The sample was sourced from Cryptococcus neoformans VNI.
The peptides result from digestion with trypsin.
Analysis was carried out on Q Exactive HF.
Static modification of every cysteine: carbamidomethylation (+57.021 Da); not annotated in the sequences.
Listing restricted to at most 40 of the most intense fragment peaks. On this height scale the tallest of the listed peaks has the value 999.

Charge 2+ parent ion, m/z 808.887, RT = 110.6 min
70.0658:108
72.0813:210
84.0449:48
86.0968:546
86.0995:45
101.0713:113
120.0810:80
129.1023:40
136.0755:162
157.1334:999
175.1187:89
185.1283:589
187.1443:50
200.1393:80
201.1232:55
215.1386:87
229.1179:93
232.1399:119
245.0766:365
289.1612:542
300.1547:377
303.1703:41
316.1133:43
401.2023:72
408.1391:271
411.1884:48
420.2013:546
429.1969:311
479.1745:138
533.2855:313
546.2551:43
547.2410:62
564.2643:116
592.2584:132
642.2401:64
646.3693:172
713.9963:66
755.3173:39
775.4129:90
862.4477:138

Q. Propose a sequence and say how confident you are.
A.
#1 AIDEYYSELLMGGR (confident, 99%)

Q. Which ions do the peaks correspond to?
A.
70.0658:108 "?"
72.0813:210 "?"
84.0449:48 "imm E-H2O"
86.0968:546 "imm L/I"
86.0995:45 "?"
101.0713:113 "?"
120.0810:80 "?"
129.1023:40 "?"
136.0755:162 "imm Y"
157.1334:999 "a2"
175.1187:89 "y1"
185.1283:589 "b2"
187.1443:50 "?"
200.1393:80 "?"
201.1232:55 "internal-ID-CO"
215.1386:87 "?"
229.1179:93 "internal-ID"
232.1399:119 "y2"
245.0766:365 "internal-DE"
289.1612:542 "y3"
300.1547:377 "b3"
303.1703:41 "?"
316.1133:43 "?"
401.2023:72 "a4"
408.1391:271 "internal-DEY"
411.1884:48 "b4-H2O"
420.2013:546 "y4"
429.1969:311 "b4"
479.1745:138 "?"
533.2855:313 "y5"
546.2551:43 "?"
547.2410:62 "?"
564.2643:116 "a5"
592.2584:132 "b5"
642.2401:64 "?"
646.3693:172 "y6"
713.9963:66 "?"
755.3173:39 "b6"
775.4129:90 "y7"
862.4477:138 "y8"

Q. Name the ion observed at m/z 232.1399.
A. You are looking at y2 at m/z 232.1399, which corresponds to the last 2 residues (GR), charge 1+.

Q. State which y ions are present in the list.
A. y1, y2, y3, y4, y5, y6, y7 and y8.

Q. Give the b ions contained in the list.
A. b2, b3, b4, b5 and b6.

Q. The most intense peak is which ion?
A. It is a2 at m/z 157.1334: the first 2 residues (AI), charge 1+, minus CO.